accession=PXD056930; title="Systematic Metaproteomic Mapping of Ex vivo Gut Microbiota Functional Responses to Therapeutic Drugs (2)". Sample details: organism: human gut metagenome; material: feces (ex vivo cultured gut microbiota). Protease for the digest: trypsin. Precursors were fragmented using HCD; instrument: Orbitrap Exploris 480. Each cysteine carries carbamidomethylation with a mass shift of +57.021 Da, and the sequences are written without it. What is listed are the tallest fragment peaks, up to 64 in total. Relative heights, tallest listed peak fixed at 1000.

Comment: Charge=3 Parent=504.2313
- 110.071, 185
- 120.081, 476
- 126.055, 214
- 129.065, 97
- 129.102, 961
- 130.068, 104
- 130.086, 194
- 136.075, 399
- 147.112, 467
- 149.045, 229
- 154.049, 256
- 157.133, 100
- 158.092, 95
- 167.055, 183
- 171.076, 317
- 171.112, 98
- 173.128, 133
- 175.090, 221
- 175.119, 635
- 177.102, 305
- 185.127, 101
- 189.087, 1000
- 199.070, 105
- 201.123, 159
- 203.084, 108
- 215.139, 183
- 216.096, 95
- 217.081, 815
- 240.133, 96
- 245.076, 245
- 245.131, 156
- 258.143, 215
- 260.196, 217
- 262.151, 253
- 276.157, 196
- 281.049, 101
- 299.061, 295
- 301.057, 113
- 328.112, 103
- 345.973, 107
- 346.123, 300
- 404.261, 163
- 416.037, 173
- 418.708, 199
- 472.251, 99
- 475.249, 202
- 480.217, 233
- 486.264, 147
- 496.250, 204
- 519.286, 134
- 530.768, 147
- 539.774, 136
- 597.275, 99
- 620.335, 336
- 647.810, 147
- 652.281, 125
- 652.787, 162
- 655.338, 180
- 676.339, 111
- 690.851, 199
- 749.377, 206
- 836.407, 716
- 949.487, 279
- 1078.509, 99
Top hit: SETDELSETDKTR (confident)
Chemical formula: C59H99N17O29
Calculated monoisotopic mass: 1509.6795 Da
Mass error: -4.9 ppm
Explained intensity: 38%
Bond coverage: 9 of 12
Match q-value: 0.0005
Measured neutral mass: 1509.672 Da
Marked peaks:
y1-NH3: 158.092
y1: 175.119
a2: 189.087
b2-H2O: 199.070
b2: 217.081
int(ETD-H2O): 328.112
int(ETD): 346.123
y3: 404.261
y7++: 418.708
y8++: 475.249
y4: 519.286
y9-H2O++: 530.768
y9++: 539.774
y5: 620.335
y11++: 647.810
y6: 749.377
y7: 836.407
y8: 949.487